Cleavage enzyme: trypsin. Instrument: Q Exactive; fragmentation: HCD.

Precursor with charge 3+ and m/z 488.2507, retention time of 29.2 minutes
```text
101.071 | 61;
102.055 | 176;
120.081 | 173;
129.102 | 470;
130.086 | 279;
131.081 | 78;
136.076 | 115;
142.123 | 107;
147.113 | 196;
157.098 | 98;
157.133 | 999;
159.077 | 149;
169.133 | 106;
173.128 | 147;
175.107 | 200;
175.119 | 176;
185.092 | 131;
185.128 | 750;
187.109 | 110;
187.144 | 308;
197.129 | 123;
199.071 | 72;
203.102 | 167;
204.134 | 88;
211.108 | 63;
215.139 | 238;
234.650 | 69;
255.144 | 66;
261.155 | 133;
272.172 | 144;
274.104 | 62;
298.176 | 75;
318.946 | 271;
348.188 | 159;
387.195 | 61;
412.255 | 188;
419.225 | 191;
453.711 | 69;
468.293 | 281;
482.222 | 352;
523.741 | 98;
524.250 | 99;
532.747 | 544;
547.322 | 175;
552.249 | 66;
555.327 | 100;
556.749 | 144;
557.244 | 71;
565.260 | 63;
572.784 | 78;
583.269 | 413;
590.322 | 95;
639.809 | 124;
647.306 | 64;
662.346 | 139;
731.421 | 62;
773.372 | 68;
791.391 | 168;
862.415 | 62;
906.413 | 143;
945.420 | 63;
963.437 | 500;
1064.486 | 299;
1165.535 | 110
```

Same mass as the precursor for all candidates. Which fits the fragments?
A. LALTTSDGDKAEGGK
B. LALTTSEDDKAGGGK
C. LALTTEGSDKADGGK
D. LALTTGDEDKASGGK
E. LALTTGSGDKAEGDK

D

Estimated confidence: 0.99
Fragment ions: 147.113 [y1], 204.134 [y2], 261.155 [y3], 131.081 [y3(2+)], 348.188 [y4], 419.225 [y5], 547.322 [y6], 662.346 [y7], 791.391 [y8], 906.413 [y9], 453.711 [y9(2+)], 963.437 [y10], 482.222 [y10(2+)], 1064.486 [y11], 532.747 [y11(2+)], 1165.535 [y12], 583.269 [y12(2+)], 639.809 [y13(2+)], 185.128 [b2], 129.102 [y1-H2O], 130.086 [y1-NH3], 187.109 [y2-NH3], 773.372 [y8-H2O], 387.195 [y8-H2O(2+)], 945.420 [y10-H2O], 523.741 [y11-H2O(2+)], 157.133 [a2], 159.077 [internal TG], 175.107 [internal TT-CO], 185.092 [internal TT-H2O], 187.144 [internal LT-CO], 197.129 [internal LT-H2O], 203.102 [internal TT], 215.139 [internal LT], 274.104 [internal TGD], 102.055 [immonium E]